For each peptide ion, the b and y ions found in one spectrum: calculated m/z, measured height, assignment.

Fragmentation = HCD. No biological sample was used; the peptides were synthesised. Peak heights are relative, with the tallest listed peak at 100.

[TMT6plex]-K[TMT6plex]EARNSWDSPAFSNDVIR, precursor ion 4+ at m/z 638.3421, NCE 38
175.119 31 y1
288.203 8 y2
294.218 3 b1++
315.208 2 b4+++
353.222 2 b5+++
358.739 5 b2++
382.233 2 b6+++
387.271 31 y3
394.258 1 b3++
444.259 4 b7+++
472.308 3 b4++
482.602 100 b8+++
502.298 24 y4
509.769 4 y9++
511.612 32 b9+++
529.330 2 b5++
543.963 24 b10+++
567.642 23 b11+++
572.846 3 b6++
587.428 3 b1
616.341 20 y5
616.665 3 b12+++
645.676 2 b13+++
665.885 4 b7++
703.373 48 y6
716.471 2 b2
722.032 3 b15+++
723.399 63 b8++
766.915 26 b9++
815.441 6 b10++
850.442 36 y7
850.960 21 b11++
921.479 19 y8
924.494 2 b12++
1018.532 12 y9
1082.545 2 b15++
1105.564 10 y10

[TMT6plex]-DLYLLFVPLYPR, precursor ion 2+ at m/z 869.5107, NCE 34
175.119 14 y1
272.172 31 y2
345.197 98 b1
458.281 59 b2
621.345 78 b3
645.372 50 y5
734.429 68 b4
744.440 16 y6
847.513 100 b5
891.509 41 y7
994.581 58 b6
1004.593 43 y8
1093.650 50 b7
1117.677 31 y9
1280.740 23 y10
1393.824 18 y11

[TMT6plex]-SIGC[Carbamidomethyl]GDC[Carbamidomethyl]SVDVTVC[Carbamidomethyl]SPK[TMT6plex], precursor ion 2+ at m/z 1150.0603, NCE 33
317.202 38 b1
376.276 16 y1
430.286 23 b2
473.328 100 y2
487.308 9 b3
560.361 34 y3
647.338 13 b4
704.360 4 b5
720.391 45 y4
819.387 38 b6
920.507 29 y6
979.417 18 b7
1019.576 27 y7
1066.449 13 b8
1134.603 18 y8
1165.518 16 b9
1280.545 43 b10
1379.613 12 b11
1480.661 15 b12
1739.760 4 b14
1869.834 5 y15

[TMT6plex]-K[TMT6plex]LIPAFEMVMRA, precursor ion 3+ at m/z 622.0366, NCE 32
294.218 9 b1++
350.760 46 b2++
407.302 100 b3++
455.828 2 b4++
476.265 3 y4
491.347 5 b5++
526.257 5 y9++
564.881 12 b6++
587.428 2 b1
607.305 4 y5
629.402 10 b7++
694.922 7 b8++
700.512 5 b2
736.348 4 y6
744.457 2 b9++
813.596 7 b3
883.416 7 y7
954.454 4 y8
1051.506 49 y9

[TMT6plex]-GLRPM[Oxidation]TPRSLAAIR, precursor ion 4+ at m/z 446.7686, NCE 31
175.119 54 y1
278.692 38 b3++
287.192 8 b1
288.203 8 y2
359.240 29 y3
385.560 21 b8+++
400.276 21 b2
410.233 12 y11+++
414.571 4 b9+++
430.277 62 y4
442.277 100 y8++
451.260 12 b6++
475.945 8 b11+++
492.801 25 y9++
499.624 38 b12+++
499.961 29 y13+++
537.318 25 b13+++
566.319 8 y10++
614.845 25 y11++
630.393 25 y6
749.438 4 y13++

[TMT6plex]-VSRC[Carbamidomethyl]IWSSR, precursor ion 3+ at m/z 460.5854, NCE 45
175.119 100 y1
262.151 19 y2
286.690 33 b3++
329.239 51 b1
349.183 55 y3
366.705 23 b4++
416.271 29 b2
423.247 6 b5++
482.743 2 y7++
516.287 2 b6++
526.259 6 y8++
535.262 68 y4
559.803 2 b7++
572.372 16 b3
648.346 22 y5
732.402 2 b4
808.377 24 y6

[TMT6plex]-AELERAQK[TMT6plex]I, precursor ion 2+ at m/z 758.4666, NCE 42
301.207 55 b1
430.250 100 b2
489.360 39 y2
543.845 50 y7++
617.418 42 y3
672.377 47 b4
688.456 39 y4
692.919 43 b8++
828.478 43 b5
1027.573 32 b7

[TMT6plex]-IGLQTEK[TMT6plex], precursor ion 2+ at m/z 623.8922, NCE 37
343.254 82 b1
376.276 100 y1
400.276 45 b2
505.318 27 y2
513.360 45 b3
606.366 55 y3
641.418 36 b4
734.425 36 y4
742.466 18 b5
847.509 9 y5
871.509 27 b6
904.530 100 y6

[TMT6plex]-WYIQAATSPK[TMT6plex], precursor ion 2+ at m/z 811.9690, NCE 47
376.276 26 y1
416.250 100 b1
473.328 50 y2
560.361 8 y3
579.313 58 b2
661.408 3 y4
692.397 17 b3
732.445 3 y5
803.482 2 y6
820.456 15 b4
891.493 5 b5
962.530 1 b6

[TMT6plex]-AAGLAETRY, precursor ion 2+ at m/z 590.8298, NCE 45
182.081 10 y1
301.207 61 b1
338.182 10 y2
372.244 34 b2
429.266 100 b3
439.230 46 y3
500.293 3 b8++
542.350 97 b4
613.387 61 b5
639.310 5 y5
742.430 25 b6
752.394 3 y6
809.415 3 y7
880.452 5 y8